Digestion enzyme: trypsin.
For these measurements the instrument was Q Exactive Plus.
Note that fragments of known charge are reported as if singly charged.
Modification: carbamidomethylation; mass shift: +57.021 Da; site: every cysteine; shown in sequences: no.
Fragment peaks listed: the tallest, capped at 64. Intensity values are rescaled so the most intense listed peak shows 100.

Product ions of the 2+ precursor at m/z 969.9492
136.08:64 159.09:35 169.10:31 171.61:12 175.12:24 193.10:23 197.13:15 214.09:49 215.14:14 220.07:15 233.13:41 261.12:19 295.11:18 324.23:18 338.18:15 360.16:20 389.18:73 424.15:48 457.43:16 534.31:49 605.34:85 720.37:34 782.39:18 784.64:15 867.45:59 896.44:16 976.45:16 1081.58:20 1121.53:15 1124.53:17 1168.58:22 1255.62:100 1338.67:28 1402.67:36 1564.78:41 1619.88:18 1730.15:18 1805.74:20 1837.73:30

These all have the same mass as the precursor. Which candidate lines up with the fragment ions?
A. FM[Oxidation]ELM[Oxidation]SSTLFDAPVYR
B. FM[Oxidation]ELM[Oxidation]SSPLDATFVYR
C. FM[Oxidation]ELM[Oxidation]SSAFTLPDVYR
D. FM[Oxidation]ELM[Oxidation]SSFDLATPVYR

The answer is A.

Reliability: 99%
Assignments: 1255.62 y11, 605.34 y5, 136.08 imm(Y), 867.45 y7, 534.31 y4, 424.15 b3, 1402.67 y12, 720.37 y6, 169.10 int(AP), 1338.67 y12-CH4SO, 175.12 y1, 1081.58 y9, 360.16 b3-CH4SO, 295.11 b2, 197.13 int(PV), 338.18 y2, 215.14 int(TL)